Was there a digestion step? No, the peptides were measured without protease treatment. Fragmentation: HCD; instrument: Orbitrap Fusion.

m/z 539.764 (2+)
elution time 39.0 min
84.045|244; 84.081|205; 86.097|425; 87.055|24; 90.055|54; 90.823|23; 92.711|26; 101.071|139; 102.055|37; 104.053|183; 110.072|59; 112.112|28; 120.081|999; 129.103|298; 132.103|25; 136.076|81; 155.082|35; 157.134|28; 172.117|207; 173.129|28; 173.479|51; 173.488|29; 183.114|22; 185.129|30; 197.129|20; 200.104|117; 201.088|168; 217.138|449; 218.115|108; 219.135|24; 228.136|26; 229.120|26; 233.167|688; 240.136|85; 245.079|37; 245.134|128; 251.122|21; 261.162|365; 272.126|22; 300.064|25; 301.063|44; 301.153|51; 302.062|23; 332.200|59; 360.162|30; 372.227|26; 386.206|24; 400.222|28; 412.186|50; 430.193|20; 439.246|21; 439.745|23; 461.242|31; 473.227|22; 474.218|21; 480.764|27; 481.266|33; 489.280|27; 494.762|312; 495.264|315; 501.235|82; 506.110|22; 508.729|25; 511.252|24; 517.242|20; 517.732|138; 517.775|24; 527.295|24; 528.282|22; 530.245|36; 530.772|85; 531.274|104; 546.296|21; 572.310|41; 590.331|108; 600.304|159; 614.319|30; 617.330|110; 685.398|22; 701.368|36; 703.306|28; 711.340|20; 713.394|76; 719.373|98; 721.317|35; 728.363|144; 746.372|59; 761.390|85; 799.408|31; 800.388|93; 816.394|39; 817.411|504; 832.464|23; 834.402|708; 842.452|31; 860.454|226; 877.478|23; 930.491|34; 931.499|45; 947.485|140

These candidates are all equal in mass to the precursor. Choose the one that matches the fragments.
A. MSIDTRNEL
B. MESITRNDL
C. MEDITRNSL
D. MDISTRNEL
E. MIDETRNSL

Pick E, MIDETRNSL. Ion matches (b and y): 4 for A, 3 for B, 6 for C, 6 for D and 10 for E.

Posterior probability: 99%
Fragment assignments: 84.05 Imm-E-H2O, 86.10 Imm-L/I, 87.06 Imm-N, 102.06 Imm-E, 104.05 Imm-M, 132.10 y1, 217.14 a2, 219.14 y2, 245.13 b2, 360.16 b3, 474.22 b8^2, 489.28 y4, 590.33 y5, 701.37 y6-H2O, 719.37 y6, 816.39 y7-H2O, 834.40 y7, 947.49 y8
Probably mixed in: FLAEKGDVQA (2+, m/z 539.28): 90.06 y1, 218.12 y2, 261.16 b2, 332.20 b3, 461.24 b4, 617.33 y6, 746.37 y7, 761.39 b7, 817.41 y8, 860.45 b8, 930.49 y9